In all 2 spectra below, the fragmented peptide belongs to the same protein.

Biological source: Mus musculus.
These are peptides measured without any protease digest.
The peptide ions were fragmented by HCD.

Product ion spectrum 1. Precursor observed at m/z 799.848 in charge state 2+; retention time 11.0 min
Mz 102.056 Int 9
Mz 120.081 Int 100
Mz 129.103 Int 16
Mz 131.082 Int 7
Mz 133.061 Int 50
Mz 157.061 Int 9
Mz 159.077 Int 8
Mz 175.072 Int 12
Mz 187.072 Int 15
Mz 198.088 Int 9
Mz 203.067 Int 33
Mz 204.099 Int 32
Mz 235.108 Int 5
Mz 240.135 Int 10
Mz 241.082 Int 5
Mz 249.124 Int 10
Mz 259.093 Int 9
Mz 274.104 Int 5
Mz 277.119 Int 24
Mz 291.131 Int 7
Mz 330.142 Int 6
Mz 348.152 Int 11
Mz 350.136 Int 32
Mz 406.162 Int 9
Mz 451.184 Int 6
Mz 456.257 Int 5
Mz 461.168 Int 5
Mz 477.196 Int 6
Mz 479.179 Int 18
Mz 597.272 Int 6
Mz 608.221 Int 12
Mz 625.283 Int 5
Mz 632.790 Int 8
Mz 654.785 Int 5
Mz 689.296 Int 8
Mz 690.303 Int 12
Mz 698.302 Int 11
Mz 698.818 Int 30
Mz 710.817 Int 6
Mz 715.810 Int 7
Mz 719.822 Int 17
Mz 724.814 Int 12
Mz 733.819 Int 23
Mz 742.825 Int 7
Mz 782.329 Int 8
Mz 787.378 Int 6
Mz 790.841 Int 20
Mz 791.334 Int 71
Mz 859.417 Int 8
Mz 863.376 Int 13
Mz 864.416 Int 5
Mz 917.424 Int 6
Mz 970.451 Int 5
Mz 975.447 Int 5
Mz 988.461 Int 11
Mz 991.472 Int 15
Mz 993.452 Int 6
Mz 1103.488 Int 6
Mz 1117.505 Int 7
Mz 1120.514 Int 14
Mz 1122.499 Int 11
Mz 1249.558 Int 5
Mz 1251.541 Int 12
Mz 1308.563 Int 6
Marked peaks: y1 +N 133.061, y2 +A 204.099, y3 +S 291.131, y4 +G 348.152, y5 +E 477.196, y8 +KEE 863.376, y9 +K 991.472, y10 +E 1120.514, y11 +E 1249.558, y11++ 625.283, y12++ +F 698.818, b2 +SD 203.067, b3 +F 350.136, b4 +E 479.179, b5 +E 608.221, b7 +KK 864.416, b8 +E 993.452, b9 +E 1122.499, b10 +E 1251.541, b11 +G 1308.563, b11++ 654.785, b12++ +S 698.302, b13++ +A 733.819, y2-NH3 187.072, y3-NH3 274.104, y4-H2O 330.142, y10-NH3 1103.488, y12-NH3++ 690.303, b4-H2O 461.168, b8-H2O 975.447, b12-H2O++ 689.296, b13-H2O++ 724.814, a2 175.072, a4 451.184, parent-H2O++ 790.841, parent-NH3++ 791.334, internal SA-CO 131.082, internal SA 159.077, internal EE-H2O 241.082, internal FE-CO 249.124, internal EE 259.093, internal FE 277.119, internal FEE 406.162, imm. E 102.056, imm. F 120.081
Suggested sequence: SDFEEKKEEEGSAN (prob. 99%)

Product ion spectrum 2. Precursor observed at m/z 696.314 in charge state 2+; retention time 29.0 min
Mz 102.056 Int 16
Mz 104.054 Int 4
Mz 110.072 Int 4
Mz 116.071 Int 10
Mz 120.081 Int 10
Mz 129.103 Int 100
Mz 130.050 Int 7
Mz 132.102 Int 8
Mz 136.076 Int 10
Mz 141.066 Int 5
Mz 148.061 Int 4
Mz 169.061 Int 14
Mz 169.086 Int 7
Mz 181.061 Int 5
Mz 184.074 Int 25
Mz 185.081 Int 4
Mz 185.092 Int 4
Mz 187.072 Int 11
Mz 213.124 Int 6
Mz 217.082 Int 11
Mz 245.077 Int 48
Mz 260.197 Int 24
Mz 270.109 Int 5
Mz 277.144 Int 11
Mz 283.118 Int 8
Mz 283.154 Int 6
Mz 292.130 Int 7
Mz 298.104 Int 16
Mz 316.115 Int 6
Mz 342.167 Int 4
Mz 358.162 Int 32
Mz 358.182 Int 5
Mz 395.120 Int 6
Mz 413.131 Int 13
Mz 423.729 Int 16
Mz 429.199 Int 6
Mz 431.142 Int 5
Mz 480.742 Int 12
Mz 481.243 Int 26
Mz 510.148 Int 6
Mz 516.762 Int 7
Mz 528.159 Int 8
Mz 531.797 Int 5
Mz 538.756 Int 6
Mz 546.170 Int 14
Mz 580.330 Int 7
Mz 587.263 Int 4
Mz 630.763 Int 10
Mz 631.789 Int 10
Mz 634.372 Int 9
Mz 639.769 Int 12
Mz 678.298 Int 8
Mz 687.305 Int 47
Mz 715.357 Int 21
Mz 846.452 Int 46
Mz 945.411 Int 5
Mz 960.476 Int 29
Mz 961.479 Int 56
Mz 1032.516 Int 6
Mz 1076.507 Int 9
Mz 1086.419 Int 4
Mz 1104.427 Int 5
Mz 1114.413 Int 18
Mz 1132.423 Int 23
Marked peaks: y1 +L 132.102, y2 +K 260.197, y5 +RSM 634.372, y7 +PD 846.452, y7++ 423.729, y8 +D 961.479, y8++ 481.243, y9 +D 1076.507, y9++ 538.756, y11++ +GE 631.789, b2 +EG 187.072, b3 +E 316.115, b4 +D 431.142, b5 +D 546.170, b10 1132.423, b11++ +K 630.763, b2-H2O 169.061, b3-H2O 298.104, b4-H2O 413.131, b5-H2O 528.159, b10-H2O 1114.413, a1 102.056, a10 1104.427, parent-H2O++ 687.305, internal ED-CO 217.082, internal ED 245.077, internal PDRSM 587.263, internal PDRSMK 715.357, imm. M 104.054
Suggested sequence: EGEDDPDRSMKL (prob. 99%)

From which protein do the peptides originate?
Chromogranin-A (Chga, P26339).

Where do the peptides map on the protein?
EGEDDPDRSMKL (375-386), SDFEEKKEEEGSAN (419-432).

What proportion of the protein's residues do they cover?
Covered: 26 of 463 residues = 6%.